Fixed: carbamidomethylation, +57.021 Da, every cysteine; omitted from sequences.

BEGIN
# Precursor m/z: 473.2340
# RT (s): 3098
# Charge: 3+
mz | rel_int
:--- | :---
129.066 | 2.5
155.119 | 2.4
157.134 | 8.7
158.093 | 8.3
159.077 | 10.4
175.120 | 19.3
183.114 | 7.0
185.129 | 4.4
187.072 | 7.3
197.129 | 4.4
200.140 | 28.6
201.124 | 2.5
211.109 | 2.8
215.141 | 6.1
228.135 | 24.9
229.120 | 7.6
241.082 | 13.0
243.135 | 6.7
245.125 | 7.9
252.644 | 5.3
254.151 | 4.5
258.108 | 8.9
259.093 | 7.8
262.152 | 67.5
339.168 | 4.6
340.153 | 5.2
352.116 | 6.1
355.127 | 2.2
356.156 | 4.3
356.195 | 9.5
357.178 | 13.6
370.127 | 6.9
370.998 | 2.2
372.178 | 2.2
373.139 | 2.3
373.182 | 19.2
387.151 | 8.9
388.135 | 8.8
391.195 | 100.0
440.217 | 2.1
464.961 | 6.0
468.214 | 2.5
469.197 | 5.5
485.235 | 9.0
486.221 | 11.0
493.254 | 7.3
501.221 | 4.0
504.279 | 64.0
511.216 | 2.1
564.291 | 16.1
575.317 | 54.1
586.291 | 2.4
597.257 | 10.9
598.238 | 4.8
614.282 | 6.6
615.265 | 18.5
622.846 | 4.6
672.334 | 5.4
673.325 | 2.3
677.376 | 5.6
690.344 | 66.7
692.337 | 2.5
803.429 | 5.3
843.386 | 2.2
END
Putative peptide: NLQ(+0.98)EEIDALESR (moderate); else N(+0.98)LQEEIDALESR (very low)
The fragments leave the site open.
Protein match: Prefoldin subunit 4 (PFDN4, Q9NQP4)
Protein's organism: Homo sapiens
Measured neutral mass: 1416.680 Da
Annotated peaks (top candidate):
y3: 391.195
y2: 262.152
y6: 690.344
y4: 504.279
y5: 575.317
a2: 200.140
b2: 228.135
y1: 175.120
y3-H2O: 373.182
b5: 615.265
b3: 357.178
internal Q(+0.98)E-H2O: 241.082
b4: 486.221
b5-H2O: 597.257
internal DA-CO: 159.077
internal Q(+0.98)EE: 388.135
internal AL-CO: 157.134
y1-NH3: 158.093
y2-NH3: 245.125
internal Q(+0.98)E: 259.093
internal ID: 229.120
internal DA: 187.072
internal Q(+0.98)EE-H2O: 370.127
internal LQ(+0.98): 243.135
internal LQ(+0.98)-CO: 215.141
b4-NH3: 469.197
y6-H2O: 672.334
y7: 803.429
y4^2+: 252.644
b3-NH3: 340.153
b5-NH3: 598.238
b3-H2O: 339.168
internal AL: 185.129
internal LQ(+0.98)EE: 501.221
b2-NH3: 211.109
b4-H2O: 468.214
internal ID-CO: 201.124
internal LQ(+0.98)E: 372.178

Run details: Species sampled: Homo sapiens. Digestion enzyme: trypsin. Precursor fragmentation: HCD.